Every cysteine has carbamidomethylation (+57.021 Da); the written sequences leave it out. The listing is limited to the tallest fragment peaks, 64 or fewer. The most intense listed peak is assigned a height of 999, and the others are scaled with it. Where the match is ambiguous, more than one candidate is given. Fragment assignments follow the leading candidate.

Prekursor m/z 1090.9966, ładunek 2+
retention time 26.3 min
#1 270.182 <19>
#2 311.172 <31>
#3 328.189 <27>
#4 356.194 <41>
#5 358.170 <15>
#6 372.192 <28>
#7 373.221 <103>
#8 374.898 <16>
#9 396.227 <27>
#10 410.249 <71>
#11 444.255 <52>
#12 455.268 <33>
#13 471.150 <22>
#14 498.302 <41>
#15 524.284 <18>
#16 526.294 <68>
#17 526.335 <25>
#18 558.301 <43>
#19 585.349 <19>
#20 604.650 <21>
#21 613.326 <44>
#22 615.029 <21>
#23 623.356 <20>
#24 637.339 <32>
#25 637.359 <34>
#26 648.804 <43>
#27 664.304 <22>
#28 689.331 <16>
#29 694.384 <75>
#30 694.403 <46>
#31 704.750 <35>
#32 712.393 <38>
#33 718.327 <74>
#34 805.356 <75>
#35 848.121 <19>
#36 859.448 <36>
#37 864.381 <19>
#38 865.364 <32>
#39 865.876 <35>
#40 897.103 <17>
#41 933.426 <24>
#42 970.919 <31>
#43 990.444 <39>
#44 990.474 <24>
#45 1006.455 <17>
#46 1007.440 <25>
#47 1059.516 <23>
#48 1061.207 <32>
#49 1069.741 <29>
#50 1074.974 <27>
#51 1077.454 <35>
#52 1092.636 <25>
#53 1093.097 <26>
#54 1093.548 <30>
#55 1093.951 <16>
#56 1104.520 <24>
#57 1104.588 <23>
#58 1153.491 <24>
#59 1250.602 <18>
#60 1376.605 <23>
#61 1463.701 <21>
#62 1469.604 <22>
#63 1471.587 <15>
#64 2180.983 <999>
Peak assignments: 356.194 b5; 373.221 y3; 444.255 y4; 455.268 b6; 498.302 a7; 526.294 b7; 558.301 y5; 613.326 b8; 694.384 b9-H2O; 712.393 b9; 718.327 y6; 805.356 y7; 859.448 b10; 933.426 y8; 990.444 y9; 990.474 b11; 1077.454 y10; 1104.520 b12; 1376.605 b15; 1469.604 y13; 2180.983 prec
Peptide matches:
1) AVAGGVASVM(+15.99)MNSGQSCNAPTR	0.55
2) AVAGGVASVMM(+15.99)NSGQSCNAPTR	0.25
3) AVGGGIASVM(+15.99)MNSGQSCNAPTR	0.15

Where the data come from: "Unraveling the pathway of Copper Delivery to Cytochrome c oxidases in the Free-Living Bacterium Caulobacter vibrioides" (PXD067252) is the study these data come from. The biological material was derived from Caulobacter vibrioides NA1000. The sample: strain: NA1000; material: whole cells. Digestion was done with trypsin. These spectra were measured on timsTOF Pro.